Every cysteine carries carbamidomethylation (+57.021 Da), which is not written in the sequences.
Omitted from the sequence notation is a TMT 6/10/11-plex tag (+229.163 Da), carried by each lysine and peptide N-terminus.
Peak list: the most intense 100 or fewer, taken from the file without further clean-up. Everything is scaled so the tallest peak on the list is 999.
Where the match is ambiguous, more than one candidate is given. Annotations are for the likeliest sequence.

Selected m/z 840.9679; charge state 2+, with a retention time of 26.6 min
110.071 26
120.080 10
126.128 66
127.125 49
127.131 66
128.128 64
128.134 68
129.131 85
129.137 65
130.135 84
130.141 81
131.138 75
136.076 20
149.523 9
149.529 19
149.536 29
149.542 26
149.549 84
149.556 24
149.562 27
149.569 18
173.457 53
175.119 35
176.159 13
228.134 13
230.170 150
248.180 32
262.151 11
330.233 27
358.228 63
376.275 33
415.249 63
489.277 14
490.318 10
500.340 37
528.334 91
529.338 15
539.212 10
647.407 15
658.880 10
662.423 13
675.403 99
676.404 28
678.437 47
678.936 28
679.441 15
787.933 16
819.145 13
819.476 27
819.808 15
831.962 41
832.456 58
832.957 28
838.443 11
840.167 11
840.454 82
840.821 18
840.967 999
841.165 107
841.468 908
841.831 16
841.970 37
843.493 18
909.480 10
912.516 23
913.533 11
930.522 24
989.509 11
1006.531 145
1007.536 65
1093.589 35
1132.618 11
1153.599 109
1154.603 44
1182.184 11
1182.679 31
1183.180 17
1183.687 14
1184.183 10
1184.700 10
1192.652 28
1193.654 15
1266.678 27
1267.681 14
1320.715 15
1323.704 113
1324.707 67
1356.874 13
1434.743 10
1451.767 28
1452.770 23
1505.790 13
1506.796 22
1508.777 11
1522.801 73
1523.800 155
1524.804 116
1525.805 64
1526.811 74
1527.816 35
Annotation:
175.119: y1 +R
262.151: y2 +S
489.277: y4 +QV
838.443: y7 +SYV
909.480: y8 +A
1006.531: y9 +P
1153.599: y10 +F
1266.678: y11 +I
1323.704: y12 +G
358.228: b1 +Q
415.249: b2 +G
528.334: b3 +I
675.403: b4 +F
843.493: b6 +PA
930.522: b7 +S
1093.589: b8 +Y
1192.652: b9 +V
1320.715: b10 +Q
989.509: y9-NH3
912.516: b7-H2O
330.233: a1
500.340: a3
647.407: a4
831.962: parent-H2O++
832.456: parent-NH3++
840.967: parent++
228.134: int VQ
120.080: F immonium
136.076: Y immonium
230.170: intact tag
126.128: tag reporter
127.125: tag reporter
127.131: tag reporter
128.128: tag reporter
128.134: tag reporter
129.131: tag reporter
129.137: tag reporter
130.135: tag reporter
130.141: tag reporter
131.138: tag reporter
529.338: b3 M+1
676.404: b4 M+1
832.957: parent-NH3++ M+1
841.468: parent++ M+1
841.970: parent++ M+2
1007.536: y9 M+1
1154.603: y10 M+1
1193.654: b9 M+1
1267.681: y11 M+1
1324.707: y12 M+1
Possible peptides: {"QGIFPASYVQVSR": "confident"}
Chemical formula: C74[13C]4H122N19[15N]O21
Monoisotopic mass: 1679.9198 Da
Precursor mass error: +0.9 ppm
Share of listed intensity explained: 73%
Cleavages seen: 12 of 12
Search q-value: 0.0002
Protein match: Vinexin (SORBS3, O60504)
Location: 502-514
Taxon: Homo sapiens
Measured neutral mass: 1679.921 Da

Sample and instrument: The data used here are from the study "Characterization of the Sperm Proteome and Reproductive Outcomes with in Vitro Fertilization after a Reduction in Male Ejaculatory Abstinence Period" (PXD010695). Sample origin: Homo sapiens. Sample conditions: material: sperm from semen; clinical group: normal. The protein sample was treated with trypsin for digestion. MS instrument: Orbitrap Fusion | fragmentation: HCD.